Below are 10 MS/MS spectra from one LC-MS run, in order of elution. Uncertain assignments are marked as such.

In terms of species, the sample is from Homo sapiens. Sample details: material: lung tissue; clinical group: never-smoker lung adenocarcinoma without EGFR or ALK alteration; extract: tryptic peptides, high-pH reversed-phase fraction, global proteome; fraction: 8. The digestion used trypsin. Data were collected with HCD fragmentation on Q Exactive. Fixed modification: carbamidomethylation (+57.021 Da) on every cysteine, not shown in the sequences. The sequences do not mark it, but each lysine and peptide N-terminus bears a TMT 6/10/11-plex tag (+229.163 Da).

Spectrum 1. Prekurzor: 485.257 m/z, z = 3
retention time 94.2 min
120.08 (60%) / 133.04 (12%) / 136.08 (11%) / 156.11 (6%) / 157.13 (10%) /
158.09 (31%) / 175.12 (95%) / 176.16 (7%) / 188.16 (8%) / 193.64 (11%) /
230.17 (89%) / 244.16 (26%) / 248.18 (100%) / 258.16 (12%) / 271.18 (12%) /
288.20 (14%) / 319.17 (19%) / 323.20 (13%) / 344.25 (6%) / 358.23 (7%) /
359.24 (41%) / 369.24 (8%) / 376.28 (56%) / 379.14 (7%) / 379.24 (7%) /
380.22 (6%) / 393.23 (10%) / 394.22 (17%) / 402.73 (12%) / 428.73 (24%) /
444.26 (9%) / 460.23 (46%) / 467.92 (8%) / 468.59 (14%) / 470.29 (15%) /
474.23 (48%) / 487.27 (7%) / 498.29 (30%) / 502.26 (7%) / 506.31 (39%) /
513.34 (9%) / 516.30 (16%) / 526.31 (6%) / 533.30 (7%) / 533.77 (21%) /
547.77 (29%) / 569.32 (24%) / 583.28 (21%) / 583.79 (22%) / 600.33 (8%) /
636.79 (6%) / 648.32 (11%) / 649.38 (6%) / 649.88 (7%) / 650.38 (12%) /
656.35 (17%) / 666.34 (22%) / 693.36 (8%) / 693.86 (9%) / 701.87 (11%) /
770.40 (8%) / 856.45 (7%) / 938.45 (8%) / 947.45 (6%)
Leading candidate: REASNCFAIR via the M+1 peak
Match probability: 99%
Order taken from the database: A3-N5
Annotation: 175.12 [y1]; 230.17 [whole tag]; 120.08 [F immonium]; 474.23 [b6++]; 359.24 [y3]; 506.31 [y4]; 158.09 [y1-NH3]; 498.29 [b2-NH3]; 547.77 [b7++]; 569.32 [b3-NH3]; 666.34 [y5]; 583.79 [b8++ M+1]; 583.28 [b8++]; 394.22 [b5++]; 656.35 [b4-NH3]; 288.20 [y2]; 258.16 [b2++]; 271.18 [y2-NH3]; 133.04 [C(cam) immonium]; 193.64 [b1++]; 938.45 [y8]; 770.40 [b5-NH3]; 379.14 [internal CFA]; 947.45 [b6]

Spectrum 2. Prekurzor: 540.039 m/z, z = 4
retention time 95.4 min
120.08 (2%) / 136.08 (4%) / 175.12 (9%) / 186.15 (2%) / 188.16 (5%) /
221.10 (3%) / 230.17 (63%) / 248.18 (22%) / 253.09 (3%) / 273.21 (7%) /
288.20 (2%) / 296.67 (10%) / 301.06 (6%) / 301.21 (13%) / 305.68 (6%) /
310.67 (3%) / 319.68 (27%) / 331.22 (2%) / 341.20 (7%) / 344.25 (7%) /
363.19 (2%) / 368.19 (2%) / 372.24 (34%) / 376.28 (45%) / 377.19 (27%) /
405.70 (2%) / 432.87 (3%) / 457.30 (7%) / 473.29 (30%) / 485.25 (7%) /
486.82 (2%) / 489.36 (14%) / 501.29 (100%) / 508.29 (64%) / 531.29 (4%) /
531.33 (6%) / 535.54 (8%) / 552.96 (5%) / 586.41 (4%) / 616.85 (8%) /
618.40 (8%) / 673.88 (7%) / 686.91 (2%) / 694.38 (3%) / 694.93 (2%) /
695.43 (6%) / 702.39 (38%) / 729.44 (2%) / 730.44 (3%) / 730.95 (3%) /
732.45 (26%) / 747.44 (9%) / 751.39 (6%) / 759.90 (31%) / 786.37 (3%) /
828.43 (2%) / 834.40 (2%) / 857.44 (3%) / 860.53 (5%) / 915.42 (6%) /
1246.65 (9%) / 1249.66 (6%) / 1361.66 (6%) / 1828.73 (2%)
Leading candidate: AAEHN(+0.98)GNSERIEEIK via the M+1 peak
Match probability: 90%
Order taken from the database: S8-R10
Annotation: 501.29 [b3]; 230.17 [whole tag]; 376.28 [y1]; 702.39 [y10++]; 372.24 [b2]; 759.90 [y11++]; 473.29 [a3]; 319.68 [b4++]; 377.19 [b5++]; 489.36 [y2]; 301.21 [b1]; 747.44 [y4]; 616.85 [y8++]; 618.40 [y3]; 273.21 [a1]; 344.25 [a2]; 673.88 [y9++]; 751.39 [y11-NH3++]; 860.53 [y5]; 253.09 [internal HN(+0.98)]; 730.44 [y4-H2O M+1]; 310.67 [b4-H2O++]; 432.87 [b10+++]; 828.43 [y12++]; 405.70 [b6++]; 729.44 [y4-H2O]; 834.40 [b13++]; 368.19 [b5-H2O++]

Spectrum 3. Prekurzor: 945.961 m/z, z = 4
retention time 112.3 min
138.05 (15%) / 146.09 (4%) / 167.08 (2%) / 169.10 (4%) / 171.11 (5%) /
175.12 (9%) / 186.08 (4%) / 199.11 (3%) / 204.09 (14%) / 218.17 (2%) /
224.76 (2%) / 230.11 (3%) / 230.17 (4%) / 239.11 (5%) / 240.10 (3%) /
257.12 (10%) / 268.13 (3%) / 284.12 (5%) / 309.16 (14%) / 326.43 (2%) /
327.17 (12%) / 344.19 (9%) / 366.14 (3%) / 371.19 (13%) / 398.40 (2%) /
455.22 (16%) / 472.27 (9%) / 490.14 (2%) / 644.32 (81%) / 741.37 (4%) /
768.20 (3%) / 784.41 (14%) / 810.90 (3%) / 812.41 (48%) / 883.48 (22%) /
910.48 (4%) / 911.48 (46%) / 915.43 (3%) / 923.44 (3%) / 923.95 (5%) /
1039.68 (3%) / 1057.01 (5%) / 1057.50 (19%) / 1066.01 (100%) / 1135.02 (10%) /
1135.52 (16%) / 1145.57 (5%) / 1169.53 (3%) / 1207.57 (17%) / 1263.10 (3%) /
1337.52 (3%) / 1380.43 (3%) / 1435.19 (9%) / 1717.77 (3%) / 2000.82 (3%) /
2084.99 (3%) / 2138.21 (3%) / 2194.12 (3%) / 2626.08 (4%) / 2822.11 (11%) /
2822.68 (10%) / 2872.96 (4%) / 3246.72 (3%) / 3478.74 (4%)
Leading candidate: GGQGDPAVPTQQPADPSTPEQQNSPSGSEQFVRR via the M+2 peak
Match probability: 75%
Other contenders: GGQGDPAVPTQQ(+0.98)PADPSTPEQQNSPSGSEQFVRR via the M+1 peak [5%]; GGQGDPAVPTQ(+0.98)QPADPSTPEQQNSPSGSEQFVRR via the M+1 peak [5%]
Annotation for the first candidate: 1066.01 [y19++]; 644.32 [b5]; 812.41 [b7]; 911.48 [b8]; 883.48 [a8]; 1057.50 [y19-NH3++]; 1207.57 [y22++]; 455.22 [y12+++]; 784.41 [a7]; 309.16 [internal PTQ-H2O]; 327.17 [internal PTQ]; 257.12 [internal QQ]; 472.27 [b3]; 175.12 [y1]; 1145.57 [y10-NH3]; 171.11 [internal AV]; 284.12 [internal DPA]; 923.95 [y16++ M+1]; 1057.01 [y19-H2O++]; 741.37 [b6]; 169.10 [internal PA]; 230.17 [whole tag]; 923.44 [y16++]; 199.11 [internal PT]; 230.11 [internal TQ]

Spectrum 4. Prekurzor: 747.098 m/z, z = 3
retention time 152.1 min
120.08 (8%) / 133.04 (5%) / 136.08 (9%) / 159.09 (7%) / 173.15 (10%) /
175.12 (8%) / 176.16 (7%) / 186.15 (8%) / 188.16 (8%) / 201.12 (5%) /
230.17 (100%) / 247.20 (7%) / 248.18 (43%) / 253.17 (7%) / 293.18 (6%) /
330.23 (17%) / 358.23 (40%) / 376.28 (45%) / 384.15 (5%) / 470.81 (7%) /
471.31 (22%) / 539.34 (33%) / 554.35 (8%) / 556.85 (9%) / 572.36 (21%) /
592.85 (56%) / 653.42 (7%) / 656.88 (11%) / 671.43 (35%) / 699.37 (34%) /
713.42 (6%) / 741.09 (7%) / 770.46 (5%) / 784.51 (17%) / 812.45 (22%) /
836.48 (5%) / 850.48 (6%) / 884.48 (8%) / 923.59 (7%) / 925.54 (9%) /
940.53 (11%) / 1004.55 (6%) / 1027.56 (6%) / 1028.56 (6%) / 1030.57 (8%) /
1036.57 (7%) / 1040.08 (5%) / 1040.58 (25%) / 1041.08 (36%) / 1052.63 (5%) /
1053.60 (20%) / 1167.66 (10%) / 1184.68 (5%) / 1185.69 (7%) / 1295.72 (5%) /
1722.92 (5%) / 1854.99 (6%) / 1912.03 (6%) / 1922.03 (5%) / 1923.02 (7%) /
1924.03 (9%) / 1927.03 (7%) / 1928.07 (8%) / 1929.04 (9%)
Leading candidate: QLTVIREDQLLCYK via the M+2 peak
Match probability: 99%
Order taken from the database: E7-D8
Annotation: 230.17 [whole tag]; 592.85 [b8++]; 376.28 [y1]; 358.23 [b1]; 671.43 [b4]; 699.37 [y3]; 539.34 [y2]; 812.45 [y4]; 471.31 [b2]; 572.36 [b3]; 1053.60 [y6]; 784.51 [b5]; 330.23 [a1]; 940.53 [y13++]; 656.88 [b9++]; 1167.66 [b8-NH3]; 136.08 [Y immonium]; 925.54 [y5]; 554.35 [b3-H2O]; 1036.57 [y6-NH3]; 1185.69 [b8 M+1]; 470.81 [b6++]; 923.59 [b6-NH3]; 653.42 [b4-H2O]; 713.42 [b10++]; 1184.68 [b8]; 133.04 [C(cam) immonium]; 1052.63 [b7-NH3]; 201.12 [internal TV]; 1295.72 [b9-NH3]

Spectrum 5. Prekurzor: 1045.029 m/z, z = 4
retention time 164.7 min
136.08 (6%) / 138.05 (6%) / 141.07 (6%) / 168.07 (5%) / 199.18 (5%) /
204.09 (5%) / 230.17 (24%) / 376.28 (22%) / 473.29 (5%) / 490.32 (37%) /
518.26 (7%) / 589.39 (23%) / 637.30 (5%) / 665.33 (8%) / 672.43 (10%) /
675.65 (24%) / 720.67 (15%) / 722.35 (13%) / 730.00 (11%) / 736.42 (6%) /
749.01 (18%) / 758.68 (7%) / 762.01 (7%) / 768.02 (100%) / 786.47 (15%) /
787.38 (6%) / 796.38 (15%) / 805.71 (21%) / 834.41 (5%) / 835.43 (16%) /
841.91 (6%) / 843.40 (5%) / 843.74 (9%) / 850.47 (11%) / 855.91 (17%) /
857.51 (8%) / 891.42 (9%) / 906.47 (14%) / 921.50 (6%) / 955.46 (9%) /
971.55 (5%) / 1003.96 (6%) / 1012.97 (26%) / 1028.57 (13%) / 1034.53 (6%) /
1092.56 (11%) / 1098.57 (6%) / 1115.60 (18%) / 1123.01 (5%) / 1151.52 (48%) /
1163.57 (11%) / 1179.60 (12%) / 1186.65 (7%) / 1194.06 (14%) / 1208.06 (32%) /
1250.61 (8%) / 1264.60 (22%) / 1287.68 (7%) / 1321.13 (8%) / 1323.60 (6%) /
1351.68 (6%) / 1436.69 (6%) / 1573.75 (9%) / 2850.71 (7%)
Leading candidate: CQFGLAQECLHHAQDYGGLLLLATASGNANM(+15.99)VNK via the M+1 peak
Match probability: 99%
Order taken from the database: C1-Q2, L22-A23, T24-A25, G27-N28
Annotation: 768.02 [b18+++]; 1151.52 [b18++]; 490.32 [y2]; 1208.06 [b19++]; 1012.97 [b15++]; 675.65 [b15+++]; 230.17 [whole tag]; 589.39 [y3]; 1264.60 [b20++]; 376.28 [y1]; 805.71 [b19+++]; 749.01 [b17+++]; 1115.60 [y9-CH4SO]; 855.91 [b12++]; 835.43 [b5]; 786.47 [y5-CH4SO]; 906.47 [b6]; 1028.57 [y8-CH4SO]; 722.35 [b4]; 1179.60 [y9]; 1163.57 [b8]; 730.00 [b16+++]; 1092.56 [y8]; 850.47 [y5]; 672.43 [y4-CH4SO]; 843.74 [b20+++ M+1]; 1573.75 [b11]; 955.46 [b14++]; 891.42 [b13++]; 1321.13 [b21++]; 857.51 [y6-CH4SO]; 665.33 [b3]; 1287.68 [y11-CH4SO]; 518.26 [b2]; 1436.69 [b10]; 1323.60 [b9]; 787.38 [b11++]; 1034.53 [b7]; 136.08 [Y immonium]; 1351.68 [y11]; 1003.96 [b15-H2O++]; 736.42 [y4]; 921.50 [y6]; 971.55 [y7-CH4SO]; 637.30 [b14+++]; 843.40 [b20+++]; 1123.01 [b17++]; 473.29 [y2-NH3]

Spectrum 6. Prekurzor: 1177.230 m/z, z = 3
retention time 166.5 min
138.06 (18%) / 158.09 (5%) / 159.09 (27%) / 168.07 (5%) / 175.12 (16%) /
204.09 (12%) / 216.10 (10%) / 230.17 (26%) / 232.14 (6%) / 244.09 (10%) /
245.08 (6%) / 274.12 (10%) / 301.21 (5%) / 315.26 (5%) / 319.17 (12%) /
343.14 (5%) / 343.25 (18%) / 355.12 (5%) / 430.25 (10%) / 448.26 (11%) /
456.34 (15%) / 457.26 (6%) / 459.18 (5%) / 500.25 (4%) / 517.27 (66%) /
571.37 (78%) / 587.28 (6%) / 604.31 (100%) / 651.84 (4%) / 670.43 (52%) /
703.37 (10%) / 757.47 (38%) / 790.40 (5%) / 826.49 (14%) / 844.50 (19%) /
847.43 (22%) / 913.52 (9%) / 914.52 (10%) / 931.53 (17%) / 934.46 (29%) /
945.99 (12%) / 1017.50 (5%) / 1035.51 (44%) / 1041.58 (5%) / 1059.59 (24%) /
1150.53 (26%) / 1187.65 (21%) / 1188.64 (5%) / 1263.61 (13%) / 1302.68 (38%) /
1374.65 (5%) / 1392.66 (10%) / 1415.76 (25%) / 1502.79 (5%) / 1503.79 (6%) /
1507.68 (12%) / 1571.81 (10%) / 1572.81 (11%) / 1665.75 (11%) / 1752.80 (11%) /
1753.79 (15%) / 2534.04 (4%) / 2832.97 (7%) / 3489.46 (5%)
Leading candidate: LLDVSSSQQDLSSWSSADELDTSGSVSPTSGR via the M+2 peak
Match probability: 99%
Order taken from the database: S13-W14, S16-A17, P28-T29
Annotation: 604.31 [y6]; 571.37 [b3]; 517.27 [y5]; 670.43 [b4]; 1035.51 [y11]; 757.47 [b5]; 1302.68 [b10]; 934.46 [y10]; 159.09 [W immonium]; 1150.53 [y12]; 230.17 [whole tag]; 1415.76 [b11]; 1059.59 [b8]; 847.43 [y9]; 1187.65 [b9]; 844.50 [b6]; 343.25 [b1]; 931.53 [b7]; 175.12 [y1]; 456.34 [b2]; 1753.79 [y18 M+1]; 826.49 [b6-H2O]; 1263.61 [y13]; 319.17 [y3]; 1507.68 [y15]; 1752.80 [y18]; 1572.81 [b13-NH3]; 1665.75 [y17]; 1392.66 [y14]; 244.09 [internal QD]; 914.52 [b7-H2O M+1]; 1571.81 [b13-H2O]; 703.37 [y7]; 216.10 [internal SQ]; 274.12 [internal SW]; 913.52 [b7-H2O]; 587.28 [y6-NH3]; 232.14 [y2]; 1503.79 [b12 M+1]; 245.08 [internal DE]; 459.18 [internal SQQD]; 1374.65 [y14-H2O]; 158.09 [y1-NH3]; 790.40 [y8]; 1502.79 [b12]; 1017.50 [y11-H2O]; 315.26 [a1]; 1041.58 [b8-H2O]; 500.25 [y5-NH3]

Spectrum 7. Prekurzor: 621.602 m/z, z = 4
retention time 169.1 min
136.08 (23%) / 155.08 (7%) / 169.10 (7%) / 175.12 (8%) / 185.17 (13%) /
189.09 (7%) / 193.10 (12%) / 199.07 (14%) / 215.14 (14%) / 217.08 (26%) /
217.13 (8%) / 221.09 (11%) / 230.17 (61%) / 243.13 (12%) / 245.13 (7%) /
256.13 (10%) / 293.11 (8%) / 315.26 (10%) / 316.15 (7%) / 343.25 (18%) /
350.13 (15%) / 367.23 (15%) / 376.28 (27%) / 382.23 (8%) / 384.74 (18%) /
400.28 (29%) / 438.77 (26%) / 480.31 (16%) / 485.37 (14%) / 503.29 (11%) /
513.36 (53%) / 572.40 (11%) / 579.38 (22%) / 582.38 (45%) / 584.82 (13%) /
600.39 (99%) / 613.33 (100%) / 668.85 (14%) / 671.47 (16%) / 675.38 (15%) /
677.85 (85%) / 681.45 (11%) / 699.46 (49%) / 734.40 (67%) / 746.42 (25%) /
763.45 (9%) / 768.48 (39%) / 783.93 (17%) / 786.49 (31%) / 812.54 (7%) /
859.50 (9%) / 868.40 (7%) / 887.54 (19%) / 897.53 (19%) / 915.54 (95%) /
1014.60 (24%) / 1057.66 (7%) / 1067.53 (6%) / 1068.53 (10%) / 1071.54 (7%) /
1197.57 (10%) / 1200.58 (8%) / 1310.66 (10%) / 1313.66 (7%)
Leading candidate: IGLSVSEVIEGYEIACRK via the M+2 peak
Match probability: 99%
Order taken from the database: A15-R17
Annotation: 613.33 [y8++]; 600.39 [b4]; 915.54 [b7]; 677.85 [y9++]; 734.40 [y10++]; 230.17 [whole tag]; 513.36 [b3]; 699.46 [b5]; 582.38 [b4-H2O]; 768.48 [b6-H2O]; 786.49 [b6]; 400.28 [b2]; 376.28 [y1]; 217.08 [internal SE]; 438.77 [y5++]; 746.42 [y4-NH3]; 1014.60 [b8]; 136.08 [Y immonium]; 897.53 [b7-H2O]; 887.54 [a7]; 343.25 [b1]; 783.93 [y11++]; 671.47 [a5]; 675.38 [y3-NH3]; 350.13 [internal EGY]; 485.37 [a3]; 199.07 [internal SE-H2O]; 215.14 [internal IE-CO]; 668.85 [y9-H2O++]; 584.82 [y7++]; 243.13 [internal IE]; 193.10 [internal GY-CO]; 221.09 [internal GY]; 681.45 [b5-H2O]; 503.29 [y6++]; 572.40 [a4]; 315.26 [a1]; 763.45 [y4]; 859.50 [y5-NH3]; 293.11 [internal YE]; 382.23 [y4++]; 316.15 [internal VSE]; 189.09 [internal SE-CO]

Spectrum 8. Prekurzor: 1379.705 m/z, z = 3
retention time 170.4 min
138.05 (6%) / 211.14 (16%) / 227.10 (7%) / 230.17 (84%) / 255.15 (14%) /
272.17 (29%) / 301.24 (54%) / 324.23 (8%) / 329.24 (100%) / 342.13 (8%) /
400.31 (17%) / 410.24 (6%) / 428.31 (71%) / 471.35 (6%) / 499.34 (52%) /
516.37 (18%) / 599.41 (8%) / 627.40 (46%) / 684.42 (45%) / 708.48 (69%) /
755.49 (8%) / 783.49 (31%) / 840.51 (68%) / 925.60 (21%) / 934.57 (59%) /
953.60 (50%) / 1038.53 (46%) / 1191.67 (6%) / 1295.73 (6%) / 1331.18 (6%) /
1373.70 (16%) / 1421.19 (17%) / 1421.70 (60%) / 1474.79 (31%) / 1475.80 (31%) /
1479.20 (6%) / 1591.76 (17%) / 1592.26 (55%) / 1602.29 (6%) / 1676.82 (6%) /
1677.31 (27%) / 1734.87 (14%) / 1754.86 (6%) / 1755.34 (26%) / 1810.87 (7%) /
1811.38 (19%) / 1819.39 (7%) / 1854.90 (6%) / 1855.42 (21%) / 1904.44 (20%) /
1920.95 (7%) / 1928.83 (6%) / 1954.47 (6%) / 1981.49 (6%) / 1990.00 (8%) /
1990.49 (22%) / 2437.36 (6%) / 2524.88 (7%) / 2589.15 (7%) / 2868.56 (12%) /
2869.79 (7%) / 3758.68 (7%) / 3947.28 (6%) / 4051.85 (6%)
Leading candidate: VVAQGVGIPEDSIFTMADRGECVPGEQEPEPILIPR via the M+2 peak
Match probability: 85%
Other contenders: VVAQGVGIPEDSIFTMADRGECVPGEQ(+0.98)EPEPILIPR via the M+1 peak [5%]
Order taken from the database: P9-D11, S12-D18, R19-V23, P24-E26, Q27-E28, P29-E30, P31-I32, P35-R36
Annotation for the first candidate: 329.24 [b1]; 230.17 [whole tag]; 428.31 [b2]; 708.48 [y6]; 840.51 [b7]; 1421.70 [y25++ M+1]; 934.57 [y8]; 1592.26 [b28-H2O++]; 301.24 [a1]; 499.34 [b3]; 953.60 [b8]; 627.40 [b4]; 1038.53 [y18++]; 684.42 [b5]; 1475.80 [y13 M+1]; 783.49 [b6]; 1474.79 [y13]; 272.17 [y2]; 1677.31 [y30++ M+1]; 1755.34 [y32++ M+1]; 925.60 [a8]; 1811.38 [b32-NH3++ M+1]; 400.31 [a2]; 1421.19 [y25++]; 1591.76 [y28++]; 211.14 [internal IP]; 255.15 [y2-NH3]; 324.23 [internal PIL]; 599.41 [a4]; 755.49 [a6]; 342.13 [internal PED]; 1810.87 [b32-NH3++]; 1819.39 [b32++]; 227.10 [internal PE]; 1676.82 [y30++]; 1191.67 [y10]; 1754.86 [y32++]; 471.35 [a3]; 1331.18 [b23++]

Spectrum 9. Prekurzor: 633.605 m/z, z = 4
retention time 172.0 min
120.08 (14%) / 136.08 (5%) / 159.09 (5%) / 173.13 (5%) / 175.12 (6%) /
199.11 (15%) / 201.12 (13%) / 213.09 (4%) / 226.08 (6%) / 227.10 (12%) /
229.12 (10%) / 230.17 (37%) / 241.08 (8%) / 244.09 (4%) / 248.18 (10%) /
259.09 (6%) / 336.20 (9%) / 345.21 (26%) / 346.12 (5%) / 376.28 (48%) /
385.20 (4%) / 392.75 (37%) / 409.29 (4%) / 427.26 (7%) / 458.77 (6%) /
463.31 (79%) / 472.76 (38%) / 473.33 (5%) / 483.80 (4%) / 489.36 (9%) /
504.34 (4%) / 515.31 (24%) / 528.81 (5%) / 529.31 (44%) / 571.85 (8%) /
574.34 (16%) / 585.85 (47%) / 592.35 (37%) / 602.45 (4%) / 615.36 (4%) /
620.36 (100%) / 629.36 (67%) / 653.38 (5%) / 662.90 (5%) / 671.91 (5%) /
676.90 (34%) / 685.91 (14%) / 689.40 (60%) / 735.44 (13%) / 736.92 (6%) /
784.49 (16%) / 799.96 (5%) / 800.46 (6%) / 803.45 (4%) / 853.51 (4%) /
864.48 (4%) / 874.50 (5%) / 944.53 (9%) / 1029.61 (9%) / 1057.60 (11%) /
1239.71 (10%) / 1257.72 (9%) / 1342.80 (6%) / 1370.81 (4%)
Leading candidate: RAIVDCIISIVEENPESK via the M+1 peak
Match probability: 99%
Order taken from the database: R1-D5
Annotation: 620.36 [b9-H2O++]; 463.31 [y2]; 629.36 [b9++]; 689.40 [y4]; 376.28 [y1]; 585.85 [b8++]; 529.31 [b7++]; 472.76 [b6++]; 592.35 [y3]; 392.75 [b5++]; 230.17 [whole tag]; 676.90 [b10-H2O++]; 345.21 [y4++]; 784.49 [b5]; 574.34 [y3-H2O]; 199.11 [internal PE-CO]; 685.91 [b10++]; 201.12 [internal IS]; 735.44 [b11++]; 227.10 [internal PE]; 1057.60 [b7]; 1239.71 [b9-H2O]; 229.12 [internal VE]; 336.20 [y4-H2O++]; 944.53 [b6]; 1029.61 [a7]; 1257.72 [b9]; 241.08 [internal EE-H2O]; 226.08 [internal EN-H2O]; 1342.80 [a10]; 259.09 [internal EE]; 800.46 [b12++ M+1]; 799.96 [b12++]; 173.13 [internal IS-CO]; 803.45 [y5]; 244.09 [internal EN]; 864.48 [b13++]; 1370.81 [b10]

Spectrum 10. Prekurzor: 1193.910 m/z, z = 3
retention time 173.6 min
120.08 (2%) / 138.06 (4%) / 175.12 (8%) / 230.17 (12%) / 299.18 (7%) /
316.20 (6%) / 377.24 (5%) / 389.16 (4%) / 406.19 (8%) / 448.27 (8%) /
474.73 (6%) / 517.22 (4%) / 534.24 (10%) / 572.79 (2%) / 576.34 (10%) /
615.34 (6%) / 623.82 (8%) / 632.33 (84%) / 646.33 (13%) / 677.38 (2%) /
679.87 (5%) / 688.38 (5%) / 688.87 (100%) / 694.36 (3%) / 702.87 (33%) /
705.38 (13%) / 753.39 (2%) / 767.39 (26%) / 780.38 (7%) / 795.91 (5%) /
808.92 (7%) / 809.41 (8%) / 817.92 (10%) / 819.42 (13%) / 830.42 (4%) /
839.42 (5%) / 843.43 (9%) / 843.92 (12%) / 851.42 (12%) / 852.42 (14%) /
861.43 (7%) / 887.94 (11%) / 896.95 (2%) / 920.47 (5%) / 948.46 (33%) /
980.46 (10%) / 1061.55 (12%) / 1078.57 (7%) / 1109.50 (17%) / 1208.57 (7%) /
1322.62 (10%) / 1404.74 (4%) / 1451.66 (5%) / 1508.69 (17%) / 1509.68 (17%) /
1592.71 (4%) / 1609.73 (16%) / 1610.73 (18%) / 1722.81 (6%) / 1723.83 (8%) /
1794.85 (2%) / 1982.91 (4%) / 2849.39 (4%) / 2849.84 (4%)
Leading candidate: FAQENELM(+15.99)FLETSALTGENVEEAFVQCAR via the M+1 peak
Match probability: 99%
Order taken from the database: F9-A14, N19-V20, F24-V25, C27-A28
Annotation: 948.46 [b6]; 1610.73 [y14 M+1]; 1109.50 [y9]; 1509.68 [y13 M+1]; 1508.69 [y13]; 1609.73 [y14]; 852.42 [y7 M+1]; 819.42 [b5]; 705.38 [b4]; 1061.55 [b7]; 851.42 [y7]; 230.17 [whole tag]; 1322.62 [y11]; 980.46 [y8]; 576.34 [b3]; 534.24 [y4]; 448.27 [b2]; 175.12 [y1]; 406.19 [y3]; 780.38 [y6]; 1208.57 [b8]; 1722.81 [y15]; 377.24 [b1]; 920.47 [a6]; 1451.66 [y12]; 389.16 [y3-NH3]; 1404.74 [b10-CH4SO]; 517.22 [y4-NH3]; 1592.71 [y14-NH3]; 120.08 [F immonium]; 677.38 [a4]